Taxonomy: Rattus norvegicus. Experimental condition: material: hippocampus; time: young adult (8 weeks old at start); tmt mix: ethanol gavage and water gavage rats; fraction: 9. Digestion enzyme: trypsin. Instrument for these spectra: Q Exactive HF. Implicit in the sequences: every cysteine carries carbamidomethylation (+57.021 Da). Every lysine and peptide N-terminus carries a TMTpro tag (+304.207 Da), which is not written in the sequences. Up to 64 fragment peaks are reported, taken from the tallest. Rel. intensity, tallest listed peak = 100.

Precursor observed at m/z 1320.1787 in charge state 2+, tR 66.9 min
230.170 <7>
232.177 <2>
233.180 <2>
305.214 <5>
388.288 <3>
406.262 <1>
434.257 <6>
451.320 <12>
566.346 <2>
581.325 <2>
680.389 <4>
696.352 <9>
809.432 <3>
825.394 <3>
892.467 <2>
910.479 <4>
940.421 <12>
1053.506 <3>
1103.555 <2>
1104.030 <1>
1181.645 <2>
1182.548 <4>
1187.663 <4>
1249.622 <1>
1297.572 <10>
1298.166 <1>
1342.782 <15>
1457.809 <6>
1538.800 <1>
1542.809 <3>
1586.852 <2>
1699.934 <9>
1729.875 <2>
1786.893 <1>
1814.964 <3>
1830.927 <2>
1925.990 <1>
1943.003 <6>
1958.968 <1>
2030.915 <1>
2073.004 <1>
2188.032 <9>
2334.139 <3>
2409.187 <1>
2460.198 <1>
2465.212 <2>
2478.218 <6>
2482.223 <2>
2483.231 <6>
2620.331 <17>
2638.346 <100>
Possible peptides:
- EFDEDLEDKTENDK, probability 99%
Molecular formula: C95[13C]21H182N20[15N]6O42
Calculated mass: 2638.3432 Da
Error: -0.1 ppm
Bonds covered: 13 of 13
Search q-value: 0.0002
Order not shown by the fragments: none
Assigned peaks: 305.214 = tag ion, 406.262 = a1, 434.257 = b1, 451.320 = y1, 566.346 = y2, 581.325 = b2, 680.389 = y3, 696.352 = b3, 809.432 = y4, 825.394 = b4, 892.467 = y5-H2O, 910.479 = y5, 940.421 = b5, 1053.506 = b6, 1103.555 = y13++, 1182.548 = b7, 1297.572 = b8, 1342.782 = y6, 1457.809 = y7, 1586.852 = y8, 1699.934 = y9, 1729.875 = b9, 1814.964 = y10, 1830.927 = b10, 1925.990 = y11-H2O